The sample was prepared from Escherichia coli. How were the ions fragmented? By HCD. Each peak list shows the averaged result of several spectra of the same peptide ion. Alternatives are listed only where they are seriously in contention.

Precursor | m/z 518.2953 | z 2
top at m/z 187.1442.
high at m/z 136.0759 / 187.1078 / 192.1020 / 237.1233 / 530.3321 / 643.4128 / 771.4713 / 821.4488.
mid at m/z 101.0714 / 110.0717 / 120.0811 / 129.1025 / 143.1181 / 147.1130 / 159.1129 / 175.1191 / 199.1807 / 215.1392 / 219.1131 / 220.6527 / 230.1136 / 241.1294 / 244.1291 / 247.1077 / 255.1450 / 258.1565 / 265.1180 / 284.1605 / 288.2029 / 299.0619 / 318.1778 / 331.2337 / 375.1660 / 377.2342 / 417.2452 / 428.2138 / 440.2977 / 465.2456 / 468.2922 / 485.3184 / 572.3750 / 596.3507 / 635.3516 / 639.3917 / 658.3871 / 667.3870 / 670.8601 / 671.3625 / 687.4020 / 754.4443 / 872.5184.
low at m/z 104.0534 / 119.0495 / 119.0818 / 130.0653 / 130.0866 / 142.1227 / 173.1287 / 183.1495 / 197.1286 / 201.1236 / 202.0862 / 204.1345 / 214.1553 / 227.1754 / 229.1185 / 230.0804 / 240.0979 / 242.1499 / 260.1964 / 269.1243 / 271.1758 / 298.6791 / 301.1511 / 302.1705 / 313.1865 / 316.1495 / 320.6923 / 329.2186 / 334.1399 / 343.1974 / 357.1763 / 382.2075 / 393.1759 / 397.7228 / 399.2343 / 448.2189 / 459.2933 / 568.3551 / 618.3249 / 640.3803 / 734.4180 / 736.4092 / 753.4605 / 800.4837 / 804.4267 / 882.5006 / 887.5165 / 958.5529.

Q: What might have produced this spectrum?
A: TISVGIFNGK
Match probability: 99%

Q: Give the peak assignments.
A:
imm F 120.08
y1-18 129.10
y1-17 130.09
y1 147.11
y2-17 187.11
a2 187.14
b2-18 197.13
y2 204.13
b2 215.14
internal-SVG 244.13
b3-18 284.16
y3-17 301.15
b3 302.17
y3 318.18
internal-VGIF 417.25
y4-17 448.22
y4 465.25
y6-17 618.32
y6 635.35
y7 734.42
y8-17 804.43
y8 821.45